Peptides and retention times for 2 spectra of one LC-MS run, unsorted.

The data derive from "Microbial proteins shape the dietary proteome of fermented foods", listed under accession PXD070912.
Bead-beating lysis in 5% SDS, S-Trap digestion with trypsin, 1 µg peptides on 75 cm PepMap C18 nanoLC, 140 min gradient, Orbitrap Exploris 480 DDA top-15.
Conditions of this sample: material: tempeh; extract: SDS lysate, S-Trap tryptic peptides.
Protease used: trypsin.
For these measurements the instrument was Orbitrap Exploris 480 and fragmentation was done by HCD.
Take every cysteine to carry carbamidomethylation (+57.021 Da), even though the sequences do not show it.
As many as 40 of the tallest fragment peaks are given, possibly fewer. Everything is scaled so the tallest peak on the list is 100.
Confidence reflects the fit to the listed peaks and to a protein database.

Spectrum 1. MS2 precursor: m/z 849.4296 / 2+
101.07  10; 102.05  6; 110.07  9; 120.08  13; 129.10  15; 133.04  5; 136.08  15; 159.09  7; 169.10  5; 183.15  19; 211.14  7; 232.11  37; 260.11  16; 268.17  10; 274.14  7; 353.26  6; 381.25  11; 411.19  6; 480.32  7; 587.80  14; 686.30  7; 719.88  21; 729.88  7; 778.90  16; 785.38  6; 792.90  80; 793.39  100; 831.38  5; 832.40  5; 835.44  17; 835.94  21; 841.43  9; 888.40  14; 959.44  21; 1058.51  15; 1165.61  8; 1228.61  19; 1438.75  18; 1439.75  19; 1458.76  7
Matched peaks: 274.14 (y3); 411.19 (y4); 831.38 (y7); 888.40 (y8); 959.44 (y9); 1058.51 (y10); 1228.61 (y12); 1438.75 (y14); 719.88 (y14²⁺); 260.11 (b2); 133.04 (a1); 232.11 (a2); 268.17 (int. PIG); 381.25 (int. PIGL); 480.32 (int. PIGLV); 110.07 (imm(H)); 120.08 (imm(F)); 1439.75 (y14 isotope)
What it could be:
1) CVPIGLVAGFCIHPTG | almost certain, 99%
RT (min): 98.9

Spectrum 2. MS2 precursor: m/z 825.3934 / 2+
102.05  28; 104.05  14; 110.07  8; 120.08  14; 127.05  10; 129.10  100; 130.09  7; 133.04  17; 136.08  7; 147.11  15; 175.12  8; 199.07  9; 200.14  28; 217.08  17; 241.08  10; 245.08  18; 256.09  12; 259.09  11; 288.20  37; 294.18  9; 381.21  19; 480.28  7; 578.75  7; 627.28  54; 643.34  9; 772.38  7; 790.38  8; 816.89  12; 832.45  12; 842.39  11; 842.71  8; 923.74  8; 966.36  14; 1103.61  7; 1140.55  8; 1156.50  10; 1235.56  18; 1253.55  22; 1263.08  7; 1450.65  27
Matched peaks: 147.11 (y1); 294.18 (y2); 381.21 (y3); 480.28 (y4); 643.34 (y5); 1235.56 (y10); 1450.65 (y12); 200.14 (b2); 129.10 (y1-H2O); 130.09 (y1-NH3); 102.05 (imm(E)); 120.08 (imm(F)); 136.08 (imm(Y))
What it could be:
1) AKSQSDNFEYVSFK | almost certain, 99%
RT (min): 54.7